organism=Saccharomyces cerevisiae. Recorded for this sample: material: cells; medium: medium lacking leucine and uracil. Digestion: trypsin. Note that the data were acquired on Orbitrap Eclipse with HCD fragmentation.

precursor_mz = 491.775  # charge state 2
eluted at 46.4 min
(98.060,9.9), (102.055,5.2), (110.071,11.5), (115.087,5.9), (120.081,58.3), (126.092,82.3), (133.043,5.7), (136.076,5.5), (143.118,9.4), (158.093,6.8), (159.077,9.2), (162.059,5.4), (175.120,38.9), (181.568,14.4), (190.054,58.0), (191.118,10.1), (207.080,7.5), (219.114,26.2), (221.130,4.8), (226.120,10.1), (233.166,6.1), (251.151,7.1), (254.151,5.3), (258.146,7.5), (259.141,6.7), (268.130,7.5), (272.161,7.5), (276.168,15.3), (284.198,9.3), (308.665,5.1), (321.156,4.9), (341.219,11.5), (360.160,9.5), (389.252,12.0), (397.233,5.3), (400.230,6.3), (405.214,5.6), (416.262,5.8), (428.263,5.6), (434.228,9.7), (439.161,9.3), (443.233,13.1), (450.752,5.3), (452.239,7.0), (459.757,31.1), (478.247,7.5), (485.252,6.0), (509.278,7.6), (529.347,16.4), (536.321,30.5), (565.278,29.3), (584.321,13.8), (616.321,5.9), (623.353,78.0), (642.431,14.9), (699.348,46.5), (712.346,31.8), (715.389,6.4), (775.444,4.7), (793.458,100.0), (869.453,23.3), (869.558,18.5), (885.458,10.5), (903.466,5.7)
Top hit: LK(ac)DVFYR
Probability correct: 99%
Monoisotopic mass: 981.5284 Da
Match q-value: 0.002
Source protein: Vacuolar protein sorting-associated protein 16 (VPS16, Q03308)
Protein positions: 11-17
Protein's organism: Saccharomyces cerevisiae
Stretches of unproven order: F5-Y6
Peak identities: y1 = 175.120 | y3 = 485.252 | y4 = 584.321 | y5 = 699.348 | y6 = 869.453 | b2 = 284.198 | y1-NH3 = 158.093 | y2-NH3 = 321.156 | imm F = 120.081 | imm K(ac)-NH3 = 126.092 | imm Y = 136.076 | imm K(ac) = 143.118